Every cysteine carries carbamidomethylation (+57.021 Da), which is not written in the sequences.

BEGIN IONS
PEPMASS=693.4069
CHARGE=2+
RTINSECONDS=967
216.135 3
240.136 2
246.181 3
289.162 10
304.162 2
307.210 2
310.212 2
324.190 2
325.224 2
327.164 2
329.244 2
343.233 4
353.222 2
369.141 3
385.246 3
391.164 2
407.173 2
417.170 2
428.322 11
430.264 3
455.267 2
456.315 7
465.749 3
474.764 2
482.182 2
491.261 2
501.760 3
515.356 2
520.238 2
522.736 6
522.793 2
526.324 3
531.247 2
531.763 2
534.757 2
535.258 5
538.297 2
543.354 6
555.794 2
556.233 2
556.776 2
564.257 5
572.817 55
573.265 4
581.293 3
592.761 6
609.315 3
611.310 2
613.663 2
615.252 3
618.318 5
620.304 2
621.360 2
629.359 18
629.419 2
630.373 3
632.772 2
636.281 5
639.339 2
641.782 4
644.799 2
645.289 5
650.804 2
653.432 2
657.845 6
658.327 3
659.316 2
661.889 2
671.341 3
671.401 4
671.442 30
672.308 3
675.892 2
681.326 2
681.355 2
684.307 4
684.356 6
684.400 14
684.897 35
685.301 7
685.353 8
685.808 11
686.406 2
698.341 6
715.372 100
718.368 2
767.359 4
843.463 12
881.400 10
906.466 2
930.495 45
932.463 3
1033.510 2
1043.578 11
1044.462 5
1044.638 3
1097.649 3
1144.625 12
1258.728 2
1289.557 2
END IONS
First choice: KITISKPSIENR
Match probability: 99%
Chemical formula: C60H108N18O19
Monoisotopic mass: 1384.8038 Da
Precursor error: -3.3 ppm
Cleavages seen: 8 of 11
Annotated peaks: 216.14 [int. SK]; 289.16 [y2+]; 325.22 [b3-H2O+]; 343.23 [b3+]; 428.32 [a4+]; 430.26 [int. TISK]; 456.32 [b4+]; 465.75 [y8++]; 515.36 [a5+]; 526.32 [b5-NH3+]; 543.35 [b5+]; 572.82 [y10++]; 618.32 [y5+]; 629.36 [y11++]; 653.43 [b6-H2O+]; 671.44 [b6+]; 684.40 [prec-H2O++]; 684.90 [prec-NH3++]; 698.34 [y6-NH3+]; 715.37 [y6+]; 843.46 [y7+]; 930.50 [y8+]; 1043.58 [y9+]; 1097.65 [b10+]; 1144.63 [y10+]

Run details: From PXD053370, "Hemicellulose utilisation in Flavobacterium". The biological material was derived from Flavobacterium sp. F52. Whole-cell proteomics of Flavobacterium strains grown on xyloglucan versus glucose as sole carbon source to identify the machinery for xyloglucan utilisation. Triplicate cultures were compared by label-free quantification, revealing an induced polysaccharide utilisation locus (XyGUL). Recorded for this sample: strain: DSM2064 (UW101); material: whole cells; medium: minimal A medium with glucose. Peptides were generated by digestion with trypsin. Mass spectrometer: Orbitrap Fusion.